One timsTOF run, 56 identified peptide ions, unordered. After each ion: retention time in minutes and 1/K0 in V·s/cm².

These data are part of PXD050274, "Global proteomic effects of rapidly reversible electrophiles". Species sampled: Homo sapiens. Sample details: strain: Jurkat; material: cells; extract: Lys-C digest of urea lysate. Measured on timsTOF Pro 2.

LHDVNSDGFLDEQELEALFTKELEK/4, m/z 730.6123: 46.4 min, 1/K0 0.910
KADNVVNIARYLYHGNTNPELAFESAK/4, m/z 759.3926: 37.1 min, 1/K0 0.922
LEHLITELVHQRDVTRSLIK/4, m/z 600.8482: 32.4 min, 1/K0 0.852
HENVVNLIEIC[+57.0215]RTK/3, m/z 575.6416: 29.3 min, 1/K0 0.852
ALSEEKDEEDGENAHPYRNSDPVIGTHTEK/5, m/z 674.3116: 19.8 min, 1/K0 0.939
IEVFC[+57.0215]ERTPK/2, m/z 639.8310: 23.8 min, 1/K0 0.953
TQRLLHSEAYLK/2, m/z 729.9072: 21.4 min, 1/K0 0.995
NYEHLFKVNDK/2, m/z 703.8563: 23.7 min, 1/K0 0.973
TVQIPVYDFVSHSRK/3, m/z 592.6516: 32.9 min, 1/K0 0.854
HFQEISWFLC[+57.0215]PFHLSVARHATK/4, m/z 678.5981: 39.5 min, 1/K0 0.906
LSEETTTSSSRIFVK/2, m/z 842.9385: 24.4 min, 1/K0 1.097
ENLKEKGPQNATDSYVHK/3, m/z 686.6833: 17.0 min, 1/K0 0.868
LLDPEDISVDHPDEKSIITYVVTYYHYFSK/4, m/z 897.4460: 50.3 min, 1/K0 1.046
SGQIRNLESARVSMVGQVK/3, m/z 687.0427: 26.0 min, 1/K0 0.958
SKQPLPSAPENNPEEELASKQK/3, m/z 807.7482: 23.7 min, 1/K0 0.963
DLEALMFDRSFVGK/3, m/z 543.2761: 41.9 min, 1/K0 0.812
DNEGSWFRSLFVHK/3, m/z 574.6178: 39.8 min, 1/K0 0.797
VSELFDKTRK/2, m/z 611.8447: 18.5 min, 1/K0 0.932
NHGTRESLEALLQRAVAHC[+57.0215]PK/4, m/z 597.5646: 31.8 min, 1/K0 0.826
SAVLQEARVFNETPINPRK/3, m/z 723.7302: 29.6 min, 1/K0 0.936
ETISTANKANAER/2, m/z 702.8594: 27.5 min, 1/K0 0.981
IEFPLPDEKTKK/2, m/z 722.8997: 26.9 min, 1/K0 0.987
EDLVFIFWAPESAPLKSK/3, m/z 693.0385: 47.3 min, 1/K0 0.935
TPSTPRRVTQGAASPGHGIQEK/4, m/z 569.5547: 16.4 min, 1/K0 0.842
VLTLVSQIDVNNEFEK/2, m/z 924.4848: 39.6 min, 1/K0 1.102
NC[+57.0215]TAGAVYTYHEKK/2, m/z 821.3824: 17.1 min, 1/K0 1.073
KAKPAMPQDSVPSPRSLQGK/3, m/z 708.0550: 21.5 min, 1/K0 0.886
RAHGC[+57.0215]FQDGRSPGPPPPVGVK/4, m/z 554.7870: 20.0 min, 1/K0 0.919
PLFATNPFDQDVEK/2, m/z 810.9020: 38.4 min, 1/K0 1.046
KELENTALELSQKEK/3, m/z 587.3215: 22.8 min, 1/K0 0.871
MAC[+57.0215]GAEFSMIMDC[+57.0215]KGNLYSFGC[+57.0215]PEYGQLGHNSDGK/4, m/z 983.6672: 40.1 min, 1/K0 0.978
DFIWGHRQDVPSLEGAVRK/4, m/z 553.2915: 31.8 min, 1/K0 0.833
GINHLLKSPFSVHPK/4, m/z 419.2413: 26.4 min, 1/K0 0.718
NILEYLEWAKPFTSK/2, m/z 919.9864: 46.7 min, 1/K0 1.145
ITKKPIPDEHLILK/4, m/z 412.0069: 23.9 min, 1/K0 0.746
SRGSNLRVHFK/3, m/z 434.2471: 16.4 min, 1/K0 0.767
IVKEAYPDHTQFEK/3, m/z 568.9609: 20.4 min, 1/K0 0.833
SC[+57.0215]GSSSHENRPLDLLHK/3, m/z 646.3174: 22.1 min, 1/K0 0.876
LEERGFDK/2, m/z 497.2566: 16.9 min, 1/K0 0.820
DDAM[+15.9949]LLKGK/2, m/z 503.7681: 19.2 min, 1/K0 0.838
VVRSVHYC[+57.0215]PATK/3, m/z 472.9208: 15.7 min, 1/K0 0.801
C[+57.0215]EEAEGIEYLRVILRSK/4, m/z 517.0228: 39.7 min, 1/K0 0.767
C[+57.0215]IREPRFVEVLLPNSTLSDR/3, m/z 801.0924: 36.6 min, 1/K0 1.027
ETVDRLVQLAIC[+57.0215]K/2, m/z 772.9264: 41.3 min, 1/K0 1.103
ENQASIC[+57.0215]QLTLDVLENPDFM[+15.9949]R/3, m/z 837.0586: 43.7 min, 1/K0 0.922
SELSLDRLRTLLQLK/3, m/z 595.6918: 42.2 min, 1/K0 0.840
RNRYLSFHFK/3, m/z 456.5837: 23.7 min, 1/K0 0.787
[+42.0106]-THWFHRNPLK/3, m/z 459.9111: 25.3 min, 1/K0 0.761
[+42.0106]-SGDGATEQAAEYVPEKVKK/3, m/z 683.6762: 25.2 min, 1/K0 0.873
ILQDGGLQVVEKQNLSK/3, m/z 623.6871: 28.6 min, 1/K0 0.886
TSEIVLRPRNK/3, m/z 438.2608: 17.8 min, 1/K0 0.719
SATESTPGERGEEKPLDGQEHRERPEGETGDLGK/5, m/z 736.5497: 17.9 min, 1/K0 0.937
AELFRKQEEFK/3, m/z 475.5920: 25.2 min, 1/K0 0.761
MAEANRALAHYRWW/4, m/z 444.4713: 31.9 min, 1/K0 0.756
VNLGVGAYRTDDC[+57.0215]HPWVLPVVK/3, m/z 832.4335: 37.4 min, 1/K0 1.071
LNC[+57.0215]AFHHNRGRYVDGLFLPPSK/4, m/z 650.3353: 26.6 min, 1/K0 0.900